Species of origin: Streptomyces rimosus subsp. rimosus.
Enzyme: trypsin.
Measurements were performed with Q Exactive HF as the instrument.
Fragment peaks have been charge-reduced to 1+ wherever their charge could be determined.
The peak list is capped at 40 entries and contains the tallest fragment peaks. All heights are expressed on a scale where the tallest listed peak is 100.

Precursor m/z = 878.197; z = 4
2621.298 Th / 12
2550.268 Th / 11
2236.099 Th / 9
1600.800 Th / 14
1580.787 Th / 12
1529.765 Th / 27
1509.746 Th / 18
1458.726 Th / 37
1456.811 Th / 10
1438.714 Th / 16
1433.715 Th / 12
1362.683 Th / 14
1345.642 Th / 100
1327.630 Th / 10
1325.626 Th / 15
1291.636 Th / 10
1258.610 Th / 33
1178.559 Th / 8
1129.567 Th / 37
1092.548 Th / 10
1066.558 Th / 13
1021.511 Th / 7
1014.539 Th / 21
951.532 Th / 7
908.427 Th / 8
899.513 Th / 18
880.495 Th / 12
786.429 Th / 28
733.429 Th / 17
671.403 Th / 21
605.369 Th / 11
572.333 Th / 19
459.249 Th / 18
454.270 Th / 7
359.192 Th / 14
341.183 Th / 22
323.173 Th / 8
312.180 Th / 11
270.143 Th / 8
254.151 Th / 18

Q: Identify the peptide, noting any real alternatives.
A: ASLSLFGNVANSLGHNVDLAALSEDDLDVLFHR 0.99

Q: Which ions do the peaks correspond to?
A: 254.151 b3-H2O, 312.180 y2, 341.183 b4-H2O, 359.192 b4, 454.270 b5-H2O, 459.249 y3, 572.333 y4, 671.403 y5, 786.429 y6, 899.513 y7, 1014.539 y8, 1021.511 y18(2+), 1129.567 y9, 1258.610 y10, 1327.630 y11-H2O, 1345.642 y11, 1362.683 b27(2+), 1458.726 y12, 1529.765 y13, 1600.800 y14, 2236.099 y20, 2550.268 y23, 2621.298 y24

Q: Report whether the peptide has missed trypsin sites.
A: No site was missed.